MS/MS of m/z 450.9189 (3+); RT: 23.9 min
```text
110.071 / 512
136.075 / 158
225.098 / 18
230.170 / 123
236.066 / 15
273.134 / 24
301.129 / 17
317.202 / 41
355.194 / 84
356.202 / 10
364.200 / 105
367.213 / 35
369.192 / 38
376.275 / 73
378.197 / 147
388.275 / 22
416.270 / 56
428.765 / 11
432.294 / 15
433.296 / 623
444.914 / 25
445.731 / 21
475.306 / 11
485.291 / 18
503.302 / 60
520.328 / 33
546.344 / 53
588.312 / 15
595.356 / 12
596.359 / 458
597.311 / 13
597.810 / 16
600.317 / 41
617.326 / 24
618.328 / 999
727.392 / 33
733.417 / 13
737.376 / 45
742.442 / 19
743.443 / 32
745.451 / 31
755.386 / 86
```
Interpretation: (tmt)-SVSDHYGK(tmt) (prob. 99%)
Calculated mass: 1349.7345 Da
Explained intensity: 87%
Cleavages seen: 7 of 7
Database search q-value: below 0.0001
Species: Felis catus
Neutral mass: 1349.735 Da
Stretches of unproven order: none
Peak labels:
```text
110.071 / 512 imm. H
136.075 / 158 imm. Y
225.098 / 18 ?
230.170 / 123 cleaved tag
236.066 / 15 ?
273.134 / 24 int HY-CO
301.129 / 17 int HY
317.202 / 41 b_1
355.194 / 84 ?
356.202 / 10 ?
364.200 / 105 ?
367.213 / 35 y_4++
369.192 / 38 b_5-H2O++
376.275 / 73 y_1
378.197 / 147 b_5++
388.275 / 22 a_2
416.270 / 56 b_2
428.765 / 11 ?
432.294 / 15 ?
433.296 / 623 y_2
444.914 / 25 precursor-H2O+++
445.731 / 21 ?
475.306 / 11 a_3
485.291 / 18 b_3-H2O
503.302 / 60 b_3
520.328 / 33 ?
546.344 / 53 ?
588.312 / 15 ?
595.356 / 12 ?
596.359 / 458 y_3
597.311 / 13 ?
597.810 / 16 ?
600.317 / 41 b_4-H2O
617.326 / 24 ?
618.328 / 999 b_4
727.392 / 33 a_5
733.417 / 13 y_4
737.376 / 45 b_5-H2O
742.442 / 19 ?
743.443 / 32 ?
745.451 / 31 ?
755.386 / 86 b_5
```

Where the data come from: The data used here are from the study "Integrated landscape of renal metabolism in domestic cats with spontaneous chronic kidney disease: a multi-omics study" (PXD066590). Species sampled: Felis catus. Sample conditions: material: kidney cortex. The digestion used trypsin. Instrument for these spectra: Orbitrap Fusion Lumos.